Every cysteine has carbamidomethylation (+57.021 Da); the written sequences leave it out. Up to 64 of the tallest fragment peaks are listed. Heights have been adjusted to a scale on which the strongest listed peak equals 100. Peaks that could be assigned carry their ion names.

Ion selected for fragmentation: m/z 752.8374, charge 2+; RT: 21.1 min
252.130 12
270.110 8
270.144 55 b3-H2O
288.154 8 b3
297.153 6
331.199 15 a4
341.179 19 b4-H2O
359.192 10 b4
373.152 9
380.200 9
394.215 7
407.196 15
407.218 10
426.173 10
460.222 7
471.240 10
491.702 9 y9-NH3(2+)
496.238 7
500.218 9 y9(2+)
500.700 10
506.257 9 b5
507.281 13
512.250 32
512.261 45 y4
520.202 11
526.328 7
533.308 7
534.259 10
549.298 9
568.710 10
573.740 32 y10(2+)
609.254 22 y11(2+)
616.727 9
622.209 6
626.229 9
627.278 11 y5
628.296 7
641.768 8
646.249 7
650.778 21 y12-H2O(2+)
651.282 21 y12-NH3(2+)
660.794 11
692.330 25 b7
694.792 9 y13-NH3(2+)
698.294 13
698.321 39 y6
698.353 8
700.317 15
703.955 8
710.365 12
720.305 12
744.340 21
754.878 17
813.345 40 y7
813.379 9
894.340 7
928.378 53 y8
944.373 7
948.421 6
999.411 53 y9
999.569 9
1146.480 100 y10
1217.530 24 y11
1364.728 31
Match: VSTAFADDADHAQ(deam)R
ID confidence: very likely
Also possible: none
Modifications: deamidation on Q13 | Chemical formula: C62H93N19O25 | Calculated monoisotopic mass: 1503.6590 Da | Precursor error: +0.8 ppm | Bonds covered: 8 of 13 | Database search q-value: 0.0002 | Source protein: Ribonucleoside-diphosphate reductase (CCNA_03607, A0A0H3CC10) | Location: 72-85 | Organism: Caulobacter vibrioides | Neutral mass: 1503.660 Da

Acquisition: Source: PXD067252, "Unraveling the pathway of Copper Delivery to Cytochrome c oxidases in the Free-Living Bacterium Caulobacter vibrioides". Species: Caulobacter vibrioides NA1000. Peptides were produced with trypsin as the protease. What were the spectra measured on? timsTOF Pro.